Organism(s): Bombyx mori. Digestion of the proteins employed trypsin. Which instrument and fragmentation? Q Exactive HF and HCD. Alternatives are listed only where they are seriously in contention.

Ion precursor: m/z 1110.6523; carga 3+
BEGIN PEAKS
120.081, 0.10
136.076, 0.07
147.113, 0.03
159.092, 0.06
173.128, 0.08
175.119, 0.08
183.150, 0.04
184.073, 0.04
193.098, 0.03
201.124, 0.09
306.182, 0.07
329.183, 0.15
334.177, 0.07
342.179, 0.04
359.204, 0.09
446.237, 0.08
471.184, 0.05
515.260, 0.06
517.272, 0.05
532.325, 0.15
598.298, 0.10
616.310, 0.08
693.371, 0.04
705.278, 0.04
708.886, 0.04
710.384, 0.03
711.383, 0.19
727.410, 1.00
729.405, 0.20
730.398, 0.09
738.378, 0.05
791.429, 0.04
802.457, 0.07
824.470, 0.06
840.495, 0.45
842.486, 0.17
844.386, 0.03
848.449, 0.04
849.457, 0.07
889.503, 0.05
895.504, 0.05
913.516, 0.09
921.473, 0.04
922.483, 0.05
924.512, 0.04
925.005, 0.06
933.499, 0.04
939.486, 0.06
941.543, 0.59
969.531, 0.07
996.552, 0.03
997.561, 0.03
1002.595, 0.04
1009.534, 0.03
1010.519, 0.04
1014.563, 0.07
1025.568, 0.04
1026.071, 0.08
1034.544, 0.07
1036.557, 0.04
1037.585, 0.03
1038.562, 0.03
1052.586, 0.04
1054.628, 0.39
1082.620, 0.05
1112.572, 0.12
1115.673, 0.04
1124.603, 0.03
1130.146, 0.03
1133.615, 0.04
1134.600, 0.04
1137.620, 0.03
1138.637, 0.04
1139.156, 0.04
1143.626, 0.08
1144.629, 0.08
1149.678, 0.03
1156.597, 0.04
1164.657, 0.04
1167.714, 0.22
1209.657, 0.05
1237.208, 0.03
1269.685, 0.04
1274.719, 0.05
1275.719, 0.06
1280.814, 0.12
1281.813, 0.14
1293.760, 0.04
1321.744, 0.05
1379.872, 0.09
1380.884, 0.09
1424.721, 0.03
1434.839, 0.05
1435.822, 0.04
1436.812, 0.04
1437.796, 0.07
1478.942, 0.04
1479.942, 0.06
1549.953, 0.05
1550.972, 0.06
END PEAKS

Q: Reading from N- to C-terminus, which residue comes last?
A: R (arginine).

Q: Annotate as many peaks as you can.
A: imm F at 120.081, imm Y at 136.076, imm W at 159.092, a2 at 173.128, y1 at 175.119, b2 at 201.124, b3 at 329.183, y3-NH3 at 342.179, y3 at 359.204, y4 at 446.237, b4 at 515.260, y5 at 517.272, b5-H2O at 598.298, b5 at 616.310, y7-NH3 at 710.384, b6-H2O at 711.383, y7 at 727.410, b7-H2O at 824.470, y8 at 840.495, b7 at 842.486, b8-H2O at 895.504, b8 at 913.516, y9-NH3 at 924.512, y9 at 941.543, b9-H2O at 996.552, b9-H2O iso1 at 997.561, b9 at 1014.563, y10 at 1054.628, b10-H2O at 1143.626, b10-H2O iso1 at 1144.629, y11 at 1167.714, b11 at 1274.719, b11 iso1 at 1275.719, y13 at 1379.872, y13 iso1 at 1380.884, y14 at 1478.942, y14 iso1 at 1479.942

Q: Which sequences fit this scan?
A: SLQWTIIATFLYTEIAVVLLLTLPIASPSR (prob. 0.99)

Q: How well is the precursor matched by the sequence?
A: We calculate m/z 1110.6423, so the error is +9.0 ppm.

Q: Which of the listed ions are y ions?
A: y1, y3, y4, y5, y7, y8, y9, y10, y11, y13 and y14.

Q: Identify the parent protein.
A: Endoplasmic reticulum transmembrane protein (101735495, A0A8R2ANS9), residues 2 to 31.